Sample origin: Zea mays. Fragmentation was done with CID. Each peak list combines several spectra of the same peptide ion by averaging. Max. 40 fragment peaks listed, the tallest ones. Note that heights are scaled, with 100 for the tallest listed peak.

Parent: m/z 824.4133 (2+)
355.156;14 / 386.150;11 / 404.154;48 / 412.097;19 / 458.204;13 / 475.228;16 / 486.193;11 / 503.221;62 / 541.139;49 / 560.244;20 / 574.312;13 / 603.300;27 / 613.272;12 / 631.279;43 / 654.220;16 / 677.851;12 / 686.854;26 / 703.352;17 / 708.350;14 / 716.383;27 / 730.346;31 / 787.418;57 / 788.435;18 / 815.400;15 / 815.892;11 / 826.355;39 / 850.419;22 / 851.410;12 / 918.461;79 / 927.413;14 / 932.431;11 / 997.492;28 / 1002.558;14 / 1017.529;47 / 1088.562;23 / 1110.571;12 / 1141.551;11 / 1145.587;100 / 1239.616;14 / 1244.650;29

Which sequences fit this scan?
{"SGMQVGAVMALVEAER": "99%"}

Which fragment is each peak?
b4-H2O+ = 386.150, b4+ = 404.154, a5+ = 475.228, b5-NH3+ = 486.193, b5+ = 503.221, b6+ = 560.244, y5+ = 603.300, b7-H2O+ = 613.272, b7+ = 631.279, y13-H2O++ = 677.851, y13++ = 686.854, y6+ = 716.383, b8+ = 730.346, y7+ = 787.418, y7+ isotope = 788.435, p-H2O++ = 815.400, p-NH3++ = 815.892, y8+ = 918.461, b10+ = 932.431, y9+ = 1017.529, y10+ = 1088.562, y11+ = 1145.587, y12+ = 1244.650